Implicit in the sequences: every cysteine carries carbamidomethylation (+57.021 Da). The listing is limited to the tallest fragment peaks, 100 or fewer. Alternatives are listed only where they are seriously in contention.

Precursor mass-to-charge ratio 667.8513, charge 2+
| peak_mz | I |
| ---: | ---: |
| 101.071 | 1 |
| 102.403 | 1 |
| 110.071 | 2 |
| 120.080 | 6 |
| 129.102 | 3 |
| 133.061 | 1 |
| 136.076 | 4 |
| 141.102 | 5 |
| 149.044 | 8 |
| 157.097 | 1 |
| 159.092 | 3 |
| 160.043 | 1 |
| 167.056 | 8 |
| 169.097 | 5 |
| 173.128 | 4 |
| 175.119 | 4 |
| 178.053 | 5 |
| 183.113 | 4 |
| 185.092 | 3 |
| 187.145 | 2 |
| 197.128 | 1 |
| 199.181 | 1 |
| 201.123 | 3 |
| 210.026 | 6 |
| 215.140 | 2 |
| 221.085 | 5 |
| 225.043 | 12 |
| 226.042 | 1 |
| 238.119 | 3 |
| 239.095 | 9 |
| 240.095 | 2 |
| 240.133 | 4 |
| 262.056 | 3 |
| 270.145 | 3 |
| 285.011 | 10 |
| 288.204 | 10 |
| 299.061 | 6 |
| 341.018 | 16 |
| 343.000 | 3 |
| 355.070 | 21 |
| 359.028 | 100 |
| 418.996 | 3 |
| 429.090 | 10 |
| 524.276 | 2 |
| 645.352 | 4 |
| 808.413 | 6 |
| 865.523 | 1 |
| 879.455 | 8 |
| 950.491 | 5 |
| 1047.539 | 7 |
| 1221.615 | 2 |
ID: ISSPAAYLEDLR
Estimated confidence: 0.99
Modifications: none | Molecular formula: C59H95N15O20 | Precursor mass error: +0.2 ppm | Explained intensity: 19% | Bonds covered: 9 of 11 | Measured neutral mass: 1333.688 Da | Order not fixed by the main ion series: L8-D10
Interpreted peaks:
m/z 136.076: imm. Y
m/z 173.128: a2
m/z 175.119: y1
m/z 183.113: b2-H2O
m/z 201.123: b2
m/z 270.145: b3-H2O
m/z 288.204: y2
m/z 524.276: y9^2+
m/z 645.352: y5
m/z 808.413: y6
m/z 879.455: y7
m/z 950.491: y8
m/z 1047.539: y9
m/z 1221.615: y11

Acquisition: Proteolysis was carried out with trypsin. Run on Orbitrap Fusion. Multiply charged fragments may be listed at their singly charged m/z, since the data were charge-deconvoluted.